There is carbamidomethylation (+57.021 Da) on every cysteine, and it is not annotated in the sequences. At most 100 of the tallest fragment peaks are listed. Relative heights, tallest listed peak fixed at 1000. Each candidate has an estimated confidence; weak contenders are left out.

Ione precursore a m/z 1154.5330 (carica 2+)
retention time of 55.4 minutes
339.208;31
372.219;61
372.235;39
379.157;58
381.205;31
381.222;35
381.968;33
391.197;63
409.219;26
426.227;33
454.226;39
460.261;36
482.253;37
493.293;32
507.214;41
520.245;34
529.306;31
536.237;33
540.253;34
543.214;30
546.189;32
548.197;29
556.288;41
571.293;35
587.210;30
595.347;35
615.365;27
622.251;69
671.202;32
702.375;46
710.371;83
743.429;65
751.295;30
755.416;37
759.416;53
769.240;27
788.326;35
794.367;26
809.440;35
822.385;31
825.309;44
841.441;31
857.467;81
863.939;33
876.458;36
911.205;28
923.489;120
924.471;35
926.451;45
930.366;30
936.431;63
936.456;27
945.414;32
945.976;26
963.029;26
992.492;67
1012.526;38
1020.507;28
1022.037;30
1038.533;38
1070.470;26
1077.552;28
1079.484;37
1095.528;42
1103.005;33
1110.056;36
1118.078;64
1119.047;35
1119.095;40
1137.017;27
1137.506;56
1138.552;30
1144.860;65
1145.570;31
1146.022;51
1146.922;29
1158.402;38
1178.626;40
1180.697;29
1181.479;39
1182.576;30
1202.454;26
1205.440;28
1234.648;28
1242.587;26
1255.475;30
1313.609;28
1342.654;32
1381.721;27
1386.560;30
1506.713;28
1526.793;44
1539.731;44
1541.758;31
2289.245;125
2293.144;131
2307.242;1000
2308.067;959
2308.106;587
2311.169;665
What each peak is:
381.21	y(3)
482.25	y(4)
595.35	y(5)
710.37	y(6)
809.44	y(7)
923.49	y(8)
1178.63	y(11)
1539.73	y(14)
379.16	b(3)
507.21	b(4)
622.25	b(5)
751.30	b(6)-H2O
1255.48	b(11)-NH3
1146.02	p-NH3++
First choice: NYTQDFCSNAALNVDLTSFK, 0.90
Formula: C100H150N26O35S
Monoisotopic mass: 2307.0478 Da
Matched intensity: 10%
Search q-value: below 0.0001
Protein: Gliding motility-associated C-terminal domain-containing protein (D1632_12900, A0A3M7L6Z6)
Location: 329-348
Taxon: Chryseobacterium nematophagum
Neutral mass: 2307.051 Da
Order not shown by the fragments: N1-T3, C7-N9, A10-L12, S18-K20

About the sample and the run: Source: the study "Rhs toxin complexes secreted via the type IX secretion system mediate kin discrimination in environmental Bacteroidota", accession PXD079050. The sample originates from Chryseobacterium nematophagum. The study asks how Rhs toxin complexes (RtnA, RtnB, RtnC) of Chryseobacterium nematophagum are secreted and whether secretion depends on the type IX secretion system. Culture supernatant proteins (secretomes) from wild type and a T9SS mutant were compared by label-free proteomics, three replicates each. The sample: material: culture supernatant (secreted proteins); genotype: wild type; time: overnight culture; extract: TCA precipitation. The digesting enzyme was trypsin. Data acquired on timsTOF HT.